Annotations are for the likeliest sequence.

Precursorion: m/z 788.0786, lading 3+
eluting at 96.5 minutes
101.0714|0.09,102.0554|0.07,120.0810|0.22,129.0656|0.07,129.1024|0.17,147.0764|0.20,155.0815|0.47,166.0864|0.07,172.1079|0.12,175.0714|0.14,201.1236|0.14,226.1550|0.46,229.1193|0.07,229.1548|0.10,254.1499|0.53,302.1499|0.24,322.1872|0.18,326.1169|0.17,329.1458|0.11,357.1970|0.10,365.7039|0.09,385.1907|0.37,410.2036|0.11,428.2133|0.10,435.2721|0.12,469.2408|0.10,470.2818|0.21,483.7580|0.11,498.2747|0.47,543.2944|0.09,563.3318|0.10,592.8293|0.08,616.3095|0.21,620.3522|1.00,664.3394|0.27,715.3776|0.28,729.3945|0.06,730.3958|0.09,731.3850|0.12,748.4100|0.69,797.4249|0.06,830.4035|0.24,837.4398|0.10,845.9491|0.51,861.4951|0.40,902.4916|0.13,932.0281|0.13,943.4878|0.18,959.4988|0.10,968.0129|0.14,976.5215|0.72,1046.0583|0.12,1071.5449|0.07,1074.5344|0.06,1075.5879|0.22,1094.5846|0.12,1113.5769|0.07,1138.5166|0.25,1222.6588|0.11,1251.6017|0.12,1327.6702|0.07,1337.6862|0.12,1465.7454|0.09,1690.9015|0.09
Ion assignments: imm Q 101.0714, imm F 120.0810, a2 147.0764, PG internal 155.0815, y1 166.0864, b2 175.0714, DL-CO internal 201.1236, PK internal 226.1550, DL internal 229.1193, PGV internal 254.1499, y2 322.1872, b4 329.1458, PGVM internal 385.1907, b5-H2O 410.2036, b5 428.2133, y3 435.2721, PKQD internal 469.2408, MLPK internal 470.2818, PGVML internal 498.2747, y4 563.3318, PKQDF internal 616.3095, y5 620.3522, PKQDFV internal 715.3776, y6-NH3 731.3850, y6 748.4100, y13(2+) 797.4249, y14-NH3(2+) 837.4398, y14(2+) 845.9491, y7 861.4951, y15(2+) 902.4916, y8-NH3 959.4988, y16(2+) 968.0129, y8 976.5215, y18(2+) 1046.0583, y9 1075.5879, y19(2+) 1094.5846, y10 1222.6588, y11 1337.6862, y12 1465.7454, y14 1690.9015
Possible sequences:
* SSPGVMLPKQDFVDLQGQLRF, 99%
Chemical formula: C106H168N28O31S | Matched intensity: 76% | Bond coverage: 19 of 20 | Observed mass: 2361.214 Da | Order not fixed by the main ion series: none

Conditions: The sample originates from Homo sapiens. Conditions of this sample: material: prefrontal cortex, sarkosyl-insoluble filament extract; clinical group: FTLD-TDP type C; extract: sarkosyl-insoluble, chymotrypsin digest; fraction: 3. Peptides were generated by digestion with chymotrypsin. The peptide ions were fragmented by HCD; the mass spectrometer was Q Exactive Plus.